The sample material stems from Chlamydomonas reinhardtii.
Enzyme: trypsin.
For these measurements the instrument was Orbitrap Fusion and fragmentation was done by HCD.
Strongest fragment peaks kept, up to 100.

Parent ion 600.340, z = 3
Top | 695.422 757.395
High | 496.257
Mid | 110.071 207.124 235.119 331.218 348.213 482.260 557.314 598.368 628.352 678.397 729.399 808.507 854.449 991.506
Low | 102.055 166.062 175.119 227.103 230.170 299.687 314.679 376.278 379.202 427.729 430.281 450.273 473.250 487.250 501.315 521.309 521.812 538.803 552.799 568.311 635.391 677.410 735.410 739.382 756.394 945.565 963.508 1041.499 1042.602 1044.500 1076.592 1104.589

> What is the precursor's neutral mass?
Subtract 1.00728 from the m/z and multiply the result by 3: 1797.998 Da.

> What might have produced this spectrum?
(tmt)-TPEAEPHLPPALAAR (very strong)

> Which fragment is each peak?
- 175.119: y1
- 430.281: y4
- 501.315: y5
- 598.368: y6
- 299.687: y6(2+)
- 695.422: y7
- 348.213: y7(2+)
- 808.507: y8
- 945.565: y9
- 521.812: y10(2+)
- 331.218: b1
- 557.314: b3
- 628.352: b4
- 757.395: b5
- 854.449: b6
- 991.506: b7
- 496.257: b7(2+)
- 1104.589: b8
- 552.799: b8(2+)
- 678.397: y7-NH3
- 739.382: b5-H2O
- 487.250: b7-H2O(2+)
- 729.399: a5
- 963.508: a7
- 1076.592: a8
- 207.124: internal-PH-CO
- 227.103: internal-PE
- 235.119: internal-PH
- 450.273: internal-PPALA
- 521.309: internal-PPALAA
- 102.055: E immonium
- 110.071: H immonium
- 230.170: cleaved tag

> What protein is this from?
5-methyltetrahydropteroyltriglutamate--homocysteine S-methyltransferase (CHLRE_03g180750v5, A8JH37), residues 355 to 369.

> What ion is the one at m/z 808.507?
m/z 808.507 is due to y8, that is, the last 8 residues (LPPALAAR), charge 1+.

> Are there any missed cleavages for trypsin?
No missed sites.

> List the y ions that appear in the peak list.
y1, y4, y5, y6, y7, y8, y9 and y10.